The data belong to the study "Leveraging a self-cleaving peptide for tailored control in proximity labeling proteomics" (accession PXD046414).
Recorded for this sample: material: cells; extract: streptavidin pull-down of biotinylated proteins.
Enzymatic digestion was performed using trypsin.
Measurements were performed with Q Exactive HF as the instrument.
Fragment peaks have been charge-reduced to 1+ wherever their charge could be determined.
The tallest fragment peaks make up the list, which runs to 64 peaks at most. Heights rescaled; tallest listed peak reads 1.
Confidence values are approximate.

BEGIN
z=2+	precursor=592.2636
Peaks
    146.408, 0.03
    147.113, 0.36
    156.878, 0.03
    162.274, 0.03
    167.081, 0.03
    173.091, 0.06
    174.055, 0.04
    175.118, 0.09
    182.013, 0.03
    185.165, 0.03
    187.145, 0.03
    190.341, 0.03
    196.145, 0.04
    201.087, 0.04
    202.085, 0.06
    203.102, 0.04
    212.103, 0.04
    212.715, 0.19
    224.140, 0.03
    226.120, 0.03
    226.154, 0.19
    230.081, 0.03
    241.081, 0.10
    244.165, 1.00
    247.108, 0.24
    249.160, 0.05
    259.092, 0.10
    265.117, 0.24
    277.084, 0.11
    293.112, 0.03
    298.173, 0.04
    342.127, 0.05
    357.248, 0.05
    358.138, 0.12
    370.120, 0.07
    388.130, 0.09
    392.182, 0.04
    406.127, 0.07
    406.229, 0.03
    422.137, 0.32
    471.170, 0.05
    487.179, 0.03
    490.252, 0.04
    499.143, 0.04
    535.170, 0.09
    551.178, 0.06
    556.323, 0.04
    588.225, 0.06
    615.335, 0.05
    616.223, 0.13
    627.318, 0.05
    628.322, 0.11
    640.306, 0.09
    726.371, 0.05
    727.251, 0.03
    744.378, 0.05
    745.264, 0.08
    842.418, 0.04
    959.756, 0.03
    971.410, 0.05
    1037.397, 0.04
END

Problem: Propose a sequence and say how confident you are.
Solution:
* EYM(+15.99)EEEIPK - 99%

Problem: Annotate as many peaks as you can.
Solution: 147.113 -> y1 +K; 244.165 -> y2 +P; 357.248 -> y3 +I; 615.335 -> y5 +EE; 744.378 -> y6 +E; 293.112 -> b2 +EY; 226.154 -> y2-18; 726.371 -> y6-18; 422.137 -> b3-18; 551.178 -> b4-18; 265.117 -> a2; 241.081 -> internal-EE-18; 259.092 -> internal-EE; 277.084 -> internal-M(+15.99)E; 406.127 -> internal-M(+15.99)EE; 535.170 -> internal-M(+15.99)EEE

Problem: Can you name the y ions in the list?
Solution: y1, y2, y3, y5 and y6.

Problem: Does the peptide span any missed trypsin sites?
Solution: Zero.

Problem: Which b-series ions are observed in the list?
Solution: b2.

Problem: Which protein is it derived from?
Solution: Transformation/transcription domain-associated protein (TRRAP, Q9Y4A5), residues 1734 to 1742.